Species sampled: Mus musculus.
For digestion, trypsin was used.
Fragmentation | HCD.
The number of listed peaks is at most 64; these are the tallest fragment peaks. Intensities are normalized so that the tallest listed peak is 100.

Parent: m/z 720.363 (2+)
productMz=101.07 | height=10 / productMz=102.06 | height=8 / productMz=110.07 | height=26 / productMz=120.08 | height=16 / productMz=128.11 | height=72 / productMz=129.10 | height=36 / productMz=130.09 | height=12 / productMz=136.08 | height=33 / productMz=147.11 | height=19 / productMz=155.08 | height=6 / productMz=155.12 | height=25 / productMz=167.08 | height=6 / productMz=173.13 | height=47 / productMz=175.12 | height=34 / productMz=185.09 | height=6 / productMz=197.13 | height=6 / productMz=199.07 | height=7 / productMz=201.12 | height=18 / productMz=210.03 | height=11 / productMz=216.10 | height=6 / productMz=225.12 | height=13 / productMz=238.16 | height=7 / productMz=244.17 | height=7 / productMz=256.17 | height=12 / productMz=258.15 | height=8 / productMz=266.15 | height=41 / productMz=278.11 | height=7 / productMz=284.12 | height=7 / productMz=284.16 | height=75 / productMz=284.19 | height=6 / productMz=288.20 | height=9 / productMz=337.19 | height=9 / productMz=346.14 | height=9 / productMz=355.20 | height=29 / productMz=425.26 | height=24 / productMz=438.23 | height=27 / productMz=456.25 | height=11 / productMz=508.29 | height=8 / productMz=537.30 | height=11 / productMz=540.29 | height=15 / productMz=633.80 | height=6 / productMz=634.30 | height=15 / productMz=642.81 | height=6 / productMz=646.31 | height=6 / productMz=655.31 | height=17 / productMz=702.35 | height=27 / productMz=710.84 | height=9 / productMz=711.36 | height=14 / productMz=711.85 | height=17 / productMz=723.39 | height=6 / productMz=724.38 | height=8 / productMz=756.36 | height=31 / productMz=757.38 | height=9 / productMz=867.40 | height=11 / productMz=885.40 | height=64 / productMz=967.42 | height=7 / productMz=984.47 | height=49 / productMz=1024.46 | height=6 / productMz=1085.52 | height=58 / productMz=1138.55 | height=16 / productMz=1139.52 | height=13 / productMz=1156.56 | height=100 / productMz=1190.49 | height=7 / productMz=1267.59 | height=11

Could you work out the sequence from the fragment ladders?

Neutral mass 1438.711 Da (precursor m/z 720.363, 2+).

y-ion series, C-terminus onward, starting at 19.018 (water plus a proton):
y1 175.12: +156.10 = R
y2 288.20: +113.08 = L/I
y3 425.26: +137.06 = H
y4 540.29: +115.03 = D
y5 655.31: +115.02 = D
y6 756.36: +101.05 = T
y7 885.40: +129.04 = E
y8 984.47: +99.07 = V
y9 1085.52: +101.05 = T
y10 1156.56: +71.04 = A
Remaining mass between the last y ion and MH+: 283.16 = residues not identified by this step

Stepping through the b ions from the N-terminus, beginning from a proton (1.007):
b ion 284.16: +283.15 = residues not identified by this step
b ion 355.20: +71.04 = A
b ion 456.25: +101.05 = T

Sequence with mass gaps: {283.15}ATVETDDHLR. Each L may be isoleucine.

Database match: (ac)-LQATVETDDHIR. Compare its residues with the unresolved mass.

- (ac)-LQ: calculated 283.153, observed 283.15
Calculated mass 1438.705 Da; observed 1438.711 Da.

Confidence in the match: 0.85
Fragment annotation:
| m/z | ion |
|---|---|
| 101.07 | Q immonium |
| 102.06 | E immonium |
| 110.07 | H immonium |
| 128.11 | a1 |
| 173.13 | internal-TV-CO |
| 175.12 | y1 |
| 201.12 | internal-TV |
| 256.17 | a2 |
| 266.15 | b2-H2O |
| 284.16 | b2 |
| 288.20 | y2 |
| 337.19 | b3-H2O |
| 355.20 | b3 |
| 425.26 | y3 |
| 438.23 | b4-H2O |
| 456.25 | b4 |
| 537.30 | b5-H2O |
| 540.29 | y4 |
| 633.80 | y11-H2O^2+ |
| 634.30 | y11-NH3^2+ |
| 642.81 | y11^2+ |
| 655.31 | y5 |
| 711.36 | parent-H2O^2+ |
| 711.85 | parent-NH3^2+ |
| 756.36 | y6 |
| 867.40 | y7-H2O |
| 885.40 | y7 |
| 984.47 | y8 |
| 1085.52 | y9 |
| 1138.55 | y10-H2O |
| 1139.52 | y10-NH3 |
| 1156.56 | y10 |
| 1267.59 | y11-NH3 |